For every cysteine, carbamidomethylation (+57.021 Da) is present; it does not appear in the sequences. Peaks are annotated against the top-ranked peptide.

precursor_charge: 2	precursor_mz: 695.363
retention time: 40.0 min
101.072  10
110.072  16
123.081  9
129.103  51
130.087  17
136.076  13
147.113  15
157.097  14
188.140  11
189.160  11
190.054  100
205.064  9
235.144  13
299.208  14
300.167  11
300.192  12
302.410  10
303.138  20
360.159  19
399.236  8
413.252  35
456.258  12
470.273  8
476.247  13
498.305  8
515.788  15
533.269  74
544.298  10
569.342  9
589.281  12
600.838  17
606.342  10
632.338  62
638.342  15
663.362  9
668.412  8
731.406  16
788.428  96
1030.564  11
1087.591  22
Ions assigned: {"y1": 147.113, "y6": 476.247, "y7": 533.269, "y8": 632.338, "y9": 731.406, "y10": 788.428, "y11": 1030.564, "y11(2+)": 515.788, "y12": 1087.591, "y12(2+)": 544.298, "y13(2+)": 600.838, "b1": 190.054, "b2": 303.138, "b3": 360.159, "y1-H2O": 129.103, "y1-NH3": 130.087, "precursor-CH4SO(2+)": 663.362, "int. GV": 157.097, "int. GK(gg)": 300.167, "int. K(gg)GV": 399.236, "int. LGK(gg)": 413.252, "int. GK(gg)GV": 456.258, "int. LGK(gg)G": 470.273, "int. K(gg)GVV": 498.305}
First choice: (ac)-M(ox)LGK(gg)GVVGGGGGTK
Assignment confidence: near certain
Mods: acetylation on the N-terminus, oxidation on M1 and a diglycine remnant of ubiquitin on K4; Monoisotopic mass: 1388.7082 Da; Bonds covered: 9 of 13; Species: Homo sapiens; Precursor neutral mass: 1388.711 Da; Residues whose order the peaks leave open: G9-T13

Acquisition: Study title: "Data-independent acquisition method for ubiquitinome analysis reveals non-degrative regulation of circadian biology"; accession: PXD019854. The sample derives from Homo sapiens. Experimental condition: strain: U2OS; material: cells; treatment: MG132 (proteasome inhibitor); dose: 10 µM; time: 4 h; medium: DMEM with 10% fetal bovine serum; extract: diGly (K-ε-GG) antibody enrichment; fraction: pool P1. Protein digestion was performed with trypsin. How were the spectra acquired? On Q Exactive, using HCD.